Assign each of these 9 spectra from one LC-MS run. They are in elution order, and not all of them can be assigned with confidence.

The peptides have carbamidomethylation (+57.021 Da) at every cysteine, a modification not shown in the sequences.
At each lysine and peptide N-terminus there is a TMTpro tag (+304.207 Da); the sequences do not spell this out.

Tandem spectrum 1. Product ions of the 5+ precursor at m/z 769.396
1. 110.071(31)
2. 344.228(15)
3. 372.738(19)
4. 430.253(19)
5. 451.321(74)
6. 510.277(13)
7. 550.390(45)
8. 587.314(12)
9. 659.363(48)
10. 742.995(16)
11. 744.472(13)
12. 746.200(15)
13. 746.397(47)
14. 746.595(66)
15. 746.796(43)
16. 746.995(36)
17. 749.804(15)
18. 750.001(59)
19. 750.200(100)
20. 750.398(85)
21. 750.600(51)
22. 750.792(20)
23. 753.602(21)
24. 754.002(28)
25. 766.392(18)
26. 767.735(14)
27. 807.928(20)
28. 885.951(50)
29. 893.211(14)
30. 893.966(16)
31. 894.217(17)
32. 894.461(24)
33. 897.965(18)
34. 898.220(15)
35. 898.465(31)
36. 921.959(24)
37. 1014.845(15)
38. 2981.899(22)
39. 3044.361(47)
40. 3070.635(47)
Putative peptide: GEATAERPGEAAVASS[Phospho]PSKANGQEN[Deamidated]GHVK
Confidence in the match: 70%
Other candidates: GEATAERPGEAAVASS[Phospho]PSKAN[Deamidated]GQENGHVK 10%; GEATAERPGEAAVASS[Phospho]PSKANGQENGHVK selected as M+1 5%
The 1 Da shift has two readings: isotope or deamidation.
Protein's organism: Mus musculus
Observed mass: 3841.944 Da
Fragment assignments for the leading candidate: imm(H) at 110.071 | y3^2 at 344.228 | y4^2 at 372.738 | y5^2 at 430.253 | y1 at 451.321 | b7^2 at 510.277 | y2 at 550.390 | b9^2 at 587.314 | y4 at 744.472 | parent-H3PO4^5 at 749.804 | parent-H3PO4^5+i at 750.001 | parent-H3PO4^5+2i at 750.200 | parent-H3PO4^5+3i at 750.398 | b14^2 at 807.928 | b16-H3PO4^2 at 885.951

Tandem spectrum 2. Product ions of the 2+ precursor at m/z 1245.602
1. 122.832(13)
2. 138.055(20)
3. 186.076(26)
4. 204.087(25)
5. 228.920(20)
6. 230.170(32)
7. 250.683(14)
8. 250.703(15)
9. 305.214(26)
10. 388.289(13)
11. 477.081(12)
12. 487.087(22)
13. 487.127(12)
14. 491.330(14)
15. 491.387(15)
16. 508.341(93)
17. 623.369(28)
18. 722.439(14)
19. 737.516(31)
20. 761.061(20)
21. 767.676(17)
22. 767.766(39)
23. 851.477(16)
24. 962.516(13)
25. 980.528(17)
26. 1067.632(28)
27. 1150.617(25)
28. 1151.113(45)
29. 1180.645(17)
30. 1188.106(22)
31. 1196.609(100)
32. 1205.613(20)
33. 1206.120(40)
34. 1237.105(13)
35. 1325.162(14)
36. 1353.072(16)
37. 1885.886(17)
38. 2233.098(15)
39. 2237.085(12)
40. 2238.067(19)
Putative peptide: KGTGDCS[Phospho]DEEVDGK selected as M+1
Confidence in the match: 95%
Molecular formula: C81[13C]21H169N20[15N]6O40PS
Theoretical neutral mass: 2488.1974 Da
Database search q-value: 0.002
Protein's organism: Mus musculus
Observed mass: 2489.189 Da (M+1 peak)
Fragment assignments: intact tag at 305.214 | y2 at 508.341 | y3 at 623.369 | y4 at 722.439 | b1 at 737.516 | y5 at 851.477 | y6-H2O at 962.516 | y6 at 980.528 | b5 at 1067.632

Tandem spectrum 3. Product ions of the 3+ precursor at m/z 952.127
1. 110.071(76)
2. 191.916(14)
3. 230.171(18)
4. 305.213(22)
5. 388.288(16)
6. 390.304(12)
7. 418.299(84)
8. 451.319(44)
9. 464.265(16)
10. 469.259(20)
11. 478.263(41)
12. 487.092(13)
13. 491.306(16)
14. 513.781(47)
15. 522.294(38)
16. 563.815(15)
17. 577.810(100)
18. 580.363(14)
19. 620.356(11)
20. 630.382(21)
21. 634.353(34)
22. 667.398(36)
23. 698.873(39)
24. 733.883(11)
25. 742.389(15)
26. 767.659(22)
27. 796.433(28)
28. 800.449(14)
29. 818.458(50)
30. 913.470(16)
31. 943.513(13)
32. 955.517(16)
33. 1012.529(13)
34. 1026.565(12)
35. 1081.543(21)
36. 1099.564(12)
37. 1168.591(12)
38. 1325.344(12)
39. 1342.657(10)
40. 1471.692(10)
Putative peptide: IPDSTHAQLESSSS[Phospho]SFESQ[Deamidated]K
Confidence in the match: 90%
Molecular formula: C106[13C]14H191N26[15N]4O47P
Theoretical neutral mass: 2853.3567 Da
Protein's organism: Mus musculus
Observed mass: 2853.359 Da
Fragment assignments: imm(H) at 110.071 | intact tag at 305.213 | a1 at 390.304 | b1 at 418.299 | y1 at 451.319 | b6-H2O^2 at 469.259 | b6^2 at 478.263 | b7^2 at 513.781 | b8^2 at 577.810 | y2 at 580.363 | b3 at 630.382 | b9^2 at 634.353 | y3 at 667.398 | b10^2 at 698.873 | b11-NH3^2 at 733.883 | b11^2 at 742.389 | y4 at 796.433 | b5-H2O at 800.449 | b5 at 818.458 | y5 at 943.513 | b6 at 955.517 | y6-H2O at 1012.529 | y7-H3PO4 at 1099.564

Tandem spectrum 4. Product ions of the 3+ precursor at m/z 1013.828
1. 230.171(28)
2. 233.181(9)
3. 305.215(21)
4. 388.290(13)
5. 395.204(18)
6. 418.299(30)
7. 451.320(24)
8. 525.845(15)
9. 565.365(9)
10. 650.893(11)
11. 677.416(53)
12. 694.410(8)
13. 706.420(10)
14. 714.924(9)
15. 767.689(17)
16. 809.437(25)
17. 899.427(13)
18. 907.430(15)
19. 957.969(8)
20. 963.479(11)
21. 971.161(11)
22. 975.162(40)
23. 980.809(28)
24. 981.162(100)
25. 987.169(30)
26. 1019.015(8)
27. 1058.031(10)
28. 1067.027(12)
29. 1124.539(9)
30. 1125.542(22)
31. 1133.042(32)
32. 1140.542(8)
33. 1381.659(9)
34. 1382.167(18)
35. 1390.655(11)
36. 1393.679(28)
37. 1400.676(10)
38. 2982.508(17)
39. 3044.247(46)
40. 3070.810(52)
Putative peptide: LFEDSGGN[Deamidated]S[Phospho]GGSGGGGRPTLSSPEK
Confidence in the match: 80%
Other candidates: LFEDSGGNSGGSGGGGRPTLSS[Phospho]PEK selected as M+1 5%
Protein's organism: Mus musculus
Observed mass: 3038.462 Da
Fragment assignments for the leading candidate: intact tag at 305.215 | b1 at 418.299 | y1 at 451.320 | b2 at 565.365 | y3 at 677.416 | b3 at 694.410 | b4 at 809.437 | y17^2 at 957.969 | parent-H3PO4^3 at 981.162 | y21-H3PO4^2 at 1067.027 | y22-H3PO4^2 at 1124.539 | b8 at 1125.542 | b22-H3PO4^2 at 1133.042

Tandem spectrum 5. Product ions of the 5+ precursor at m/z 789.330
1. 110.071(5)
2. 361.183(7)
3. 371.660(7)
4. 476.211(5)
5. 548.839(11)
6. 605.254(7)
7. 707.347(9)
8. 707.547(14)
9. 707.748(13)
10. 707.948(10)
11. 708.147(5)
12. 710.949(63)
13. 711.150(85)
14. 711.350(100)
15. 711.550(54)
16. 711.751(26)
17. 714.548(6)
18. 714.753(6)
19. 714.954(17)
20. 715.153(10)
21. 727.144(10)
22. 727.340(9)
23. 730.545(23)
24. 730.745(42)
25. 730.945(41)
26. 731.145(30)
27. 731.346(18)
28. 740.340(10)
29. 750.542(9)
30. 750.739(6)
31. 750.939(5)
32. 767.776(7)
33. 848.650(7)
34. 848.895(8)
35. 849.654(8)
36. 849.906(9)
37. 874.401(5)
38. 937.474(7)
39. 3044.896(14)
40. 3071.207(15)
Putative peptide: MKLDHELS[Phospho]LDRES[Phospho]EAGTGS[Phospho]S[Phospho]EHEDGER
Confidence in the match: 20%
Other candidates: MKLDHELS[Phospho]LDRES[Phospho]EAGT[Phospho]GSS[Phospho]EHEDGER 10%; MKLDHELS[Phospho]LDRESEAGT[Phospho]GS[Phospho]S[Phospho]EHEDGER 10%; MKLDHELSLDRES[Phospho]EAGT[Phospho]GS[Phospho]S[Phospho]EHEDGER 10%; none of these 50%
Same sequence; the site is what is uncertain.
Observed mass: 3941.614 Da
Fragment assignments for the leading candidate: imm(H) at 110.071 | y3 at 361.183 | y6^2 at 371.660 | y4 at 476.211 | b4^2 at 548.839 | y5 at 605.254

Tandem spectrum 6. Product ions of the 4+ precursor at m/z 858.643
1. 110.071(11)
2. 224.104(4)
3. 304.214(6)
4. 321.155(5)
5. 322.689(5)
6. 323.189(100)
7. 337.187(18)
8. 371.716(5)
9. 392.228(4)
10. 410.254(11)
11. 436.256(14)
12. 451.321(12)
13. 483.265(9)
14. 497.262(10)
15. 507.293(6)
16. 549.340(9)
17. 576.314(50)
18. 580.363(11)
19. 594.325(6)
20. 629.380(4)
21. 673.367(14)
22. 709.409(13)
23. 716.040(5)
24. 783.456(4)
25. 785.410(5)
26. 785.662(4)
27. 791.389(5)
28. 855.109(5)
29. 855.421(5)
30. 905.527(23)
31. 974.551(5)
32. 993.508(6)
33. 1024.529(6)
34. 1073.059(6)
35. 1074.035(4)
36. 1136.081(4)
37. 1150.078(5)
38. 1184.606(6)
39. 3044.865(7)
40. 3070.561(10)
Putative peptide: MAS[Phospho]PPPS[Phospho]GPPSAAHTPFHQS[Phospho]PVEEK
Confidence in the match: 90%
Other candidates: MAS[Phospho]PPPSGPPSAAHT[Phospho]PFHQS[Phospho]PVEEK 5%
Same sequence; the site is what is uncertain.
Molecular formula: C130[13C]14H224N33[15N]4O51P3S
Theoretical neutral mass: 3430.5357 Da
Protein's organism: Mus musculus
Observed mass: 3430.543 Da
Fragment assignments for the leading candidate: imm(H) at 110.071 | b1 at 436.256 | y1 at 451.321 | b2 at 507.293 | b3-H3PO4 at 576.314 | y2 at 580.363 | b4-H3PO4 at 673.367 | y3 at 709.409 | y10^2 at 791.389 | y5 at 905.527 | y6-H3PO4 at 974.551 | y16-H3PO4^2 at 1024.529 | y17-H3PO4^2 at 1073.059

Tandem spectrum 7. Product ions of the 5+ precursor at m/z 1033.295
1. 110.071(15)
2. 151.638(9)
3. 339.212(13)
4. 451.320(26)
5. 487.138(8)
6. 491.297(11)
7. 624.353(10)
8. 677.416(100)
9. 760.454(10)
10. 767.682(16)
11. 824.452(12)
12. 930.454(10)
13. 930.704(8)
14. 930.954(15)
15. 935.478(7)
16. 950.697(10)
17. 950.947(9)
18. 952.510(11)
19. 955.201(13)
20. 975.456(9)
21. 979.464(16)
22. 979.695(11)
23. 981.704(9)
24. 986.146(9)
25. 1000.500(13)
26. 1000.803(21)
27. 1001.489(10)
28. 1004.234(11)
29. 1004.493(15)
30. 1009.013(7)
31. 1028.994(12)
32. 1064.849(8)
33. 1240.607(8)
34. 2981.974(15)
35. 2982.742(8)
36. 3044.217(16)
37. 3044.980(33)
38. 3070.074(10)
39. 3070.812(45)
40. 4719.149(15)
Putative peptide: ANTSS[Phospho]DLEKDDDAYKTEDS[Phospho]DDIHFEPVVQM[Oxidation]PEK selected as M+1
Confidence in the match: 10%
Other candidates: ANTS[Phospho]SDLEKDDDAYKTEDS[Phospho]DDIHFEPVVQM[Oxidation]PEK selected as M+1 5%; ANTS[Phospho]S[Phospho]DLEKDDDAYKTEDSDDIHFEPVVQM[Oxidation]PEK selected as M+1 5%; ANT[Phospho]SS[Phospho]DLEKDDDAYKTEDSDDIHFEPVVQM[Oxidation]PEK selected as M+1 5%; none of these 75%
Same sequence; the site is what is uncertain.
Observed mass: 5161.439 Da (M+1 peak)
Fragment assignments for the leading candidate: imm(H) at 110.071 | y3^2 at 339.212 | y1 at 451.320 | y8^2 at 624.353 | y3 at 677.416 | y4-CH4SO at 760.454 | y4 at 824.452 | y5-NH3 at 935.478 | y5 at 952.510

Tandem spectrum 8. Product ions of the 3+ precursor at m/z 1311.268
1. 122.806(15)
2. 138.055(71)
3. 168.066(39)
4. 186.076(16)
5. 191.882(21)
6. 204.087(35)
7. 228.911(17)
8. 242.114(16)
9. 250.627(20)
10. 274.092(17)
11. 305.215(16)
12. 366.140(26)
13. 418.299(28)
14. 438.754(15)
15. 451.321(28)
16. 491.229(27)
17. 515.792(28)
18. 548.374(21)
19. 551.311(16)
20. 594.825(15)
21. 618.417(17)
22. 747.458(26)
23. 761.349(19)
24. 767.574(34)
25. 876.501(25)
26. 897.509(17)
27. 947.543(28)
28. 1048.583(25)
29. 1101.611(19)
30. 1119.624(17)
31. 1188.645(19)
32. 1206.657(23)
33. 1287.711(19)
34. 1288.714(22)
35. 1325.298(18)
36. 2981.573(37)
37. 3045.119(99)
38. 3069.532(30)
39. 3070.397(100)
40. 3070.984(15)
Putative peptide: LTVEEATASVSEGGGLQGISM[Oxidation]KDS[Phospho]DEEDEED
Confidence in the match: 30%
Other candidates: LTVEEATASVSEGGGLQGIS[Phospho]M[Oxidation]KDSDEEDEED 30%; LTVEEATASVS[Phospho]EGGGLQGISM[Oxidation]KDSDEEDEED 15%; LTVEEATAS[Phospho]VSEGGGLQGISM[Oxidation]KDSDEEDEED 10%
Same sequence; the site is what is uncertain.
Protein's organism: Mus musculus
Observed mass: 3930.782 Da
Fragment assignments for the leading candidate: intact tag at 305.215 | b1 at 418.299 | b3 at 618.417 | b4 at 747.458 | b5 at 876.501 | b6 at 947.543 | b7 at 1048.583 | b8-H2O at 1101.611 | b8 at 1119.624 | b9-H2O at 1188.645 | b9 at 1206.657 | b10-H2O at 1287.711 | b10-H2O+i at 1288.714

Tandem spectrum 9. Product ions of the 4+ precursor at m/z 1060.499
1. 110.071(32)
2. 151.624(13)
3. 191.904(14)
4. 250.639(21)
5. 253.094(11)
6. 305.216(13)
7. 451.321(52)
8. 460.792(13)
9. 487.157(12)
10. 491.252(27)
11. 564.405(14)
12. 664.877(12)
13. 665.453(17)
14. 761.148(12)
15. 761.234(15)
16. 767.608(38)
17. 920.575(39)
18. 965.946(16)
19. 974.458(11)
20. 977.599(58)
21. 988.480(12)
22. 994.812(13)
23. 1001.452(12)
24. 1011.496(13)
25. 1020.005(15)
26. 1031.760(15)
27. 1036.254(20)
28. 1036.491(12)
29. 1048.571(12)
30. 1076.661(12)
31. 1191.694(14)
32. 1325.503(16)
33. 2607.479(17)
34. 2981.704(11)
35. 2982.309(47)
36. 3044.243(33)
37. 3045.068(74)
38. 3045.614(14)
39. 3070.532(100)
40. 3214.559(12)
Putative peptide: AEET[Phospho]GM[Oxidation]SSEDDGLPRS[Phospho]PPEMSLLHDVGPGTTIK selected as M+1
Confidence in the match: 35%
Other candidates: AEETGM[Oxidation]S[Phospho]SEDDGLPRS[Phospho]PPEMSLLHDVGPGTTIK selected as M+1 20%; AEETGM[Oxidation]SS[Phospho]EDDGLPRS[Phospho]PPEMSLLHDVGPGTTIK selected as M+1 15%; AEET[Phospho]GM[Oxidation]SS[Phospho]EDDGLPRSPPEMSLLHDVGPGTTIK selected as M+1 5%; none of these 25%
Same sequence; the site is what is uncertain.
Observed mass: 4237.967 Da (M+1 peak)
Fragment assignments for the leading candidate: imm(H) at 110.071 | intact tag at 305.216 | y1 at 451.321 | y6^2 at 460.792 | y2 at 564.405 | y10^2 at 664.877 | y3 at 665.453 | y6 at 920.575 | y7 at 977.599 | y17^2 at 1048.571 | y8 at 1076.661 | y9 at 1191.694

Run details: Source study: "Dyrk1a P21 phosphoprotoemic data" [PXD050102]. Taxonomy: Mus musculus. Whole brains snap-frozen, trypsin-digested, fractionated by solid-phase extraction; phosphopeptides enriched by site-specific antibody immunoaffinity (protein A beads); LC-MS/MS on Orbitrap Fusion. Sample details: material: whole brain; time: postnatal day 21; extract: phosphopeptide immunoaffinity enrichment. Digestion enzyme: trypsin. Instrument used: Orbitrap Fusion. Fragmentation used: HCD.